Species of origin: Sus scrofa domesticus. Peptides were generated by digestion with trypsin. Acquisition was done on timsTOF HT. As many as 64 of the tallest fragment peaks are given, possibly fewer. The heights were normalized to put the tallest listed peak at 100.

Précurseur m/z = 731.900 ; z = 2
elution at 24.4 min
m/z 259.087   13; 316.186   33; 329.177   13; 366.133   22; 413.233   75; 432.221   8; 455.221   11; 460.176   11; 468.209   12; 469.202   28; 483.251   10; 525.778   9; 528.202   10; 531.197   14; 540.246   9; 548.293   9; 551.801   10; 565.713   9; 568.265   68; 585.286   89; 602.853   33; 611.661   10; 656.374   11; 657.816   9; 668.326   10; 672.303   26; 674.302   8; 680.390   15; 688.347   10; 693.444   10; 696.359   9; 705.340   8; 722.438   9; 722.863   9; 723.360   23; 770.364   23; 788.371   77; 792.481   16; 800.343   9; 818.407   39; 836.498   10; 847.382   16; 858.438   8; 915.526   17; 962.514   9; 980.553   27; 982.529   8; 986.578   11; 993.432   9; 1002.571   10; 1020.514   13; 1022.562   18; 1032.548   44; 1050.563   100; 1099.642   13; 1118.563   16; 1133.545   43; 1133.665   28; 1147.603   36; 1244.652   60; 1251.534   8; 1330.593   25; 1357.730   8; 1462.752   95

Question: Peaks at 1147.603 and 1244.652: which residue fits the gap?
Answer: The match is proline (P): gap 97.049, residue mass 97.053.

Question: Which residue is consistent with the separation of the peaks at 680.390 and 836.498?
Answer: Observed 156.108, residue mass 156.101, matched to arginine (R).

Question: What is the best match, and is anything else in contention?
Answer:
* EEAPSLRPVAPPIS [0.99]

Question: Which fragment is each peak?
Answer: b2+ (259.087) | y3+ (316.186) | y4+ (413.233) | b8-NH3++ (432.221) | b10++ (525.778) | y12++ (602.853) | y7+ (680.390) | y8+ (836.498) | a10+ (1022.562) | b10-H2O+ (1032.548) | b10+ (1050.563) | y11+ (1133.665) | b11+ (1147.603) | b12+ (1244.652) | b13+ (1357.730)

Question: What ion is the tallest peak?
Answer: m/z 1050.563 is assigned as b10+, that is, the first 10 residues (EEAPSLRPVA), charge 1+.

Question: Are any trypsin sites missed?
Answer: The peptide contains none.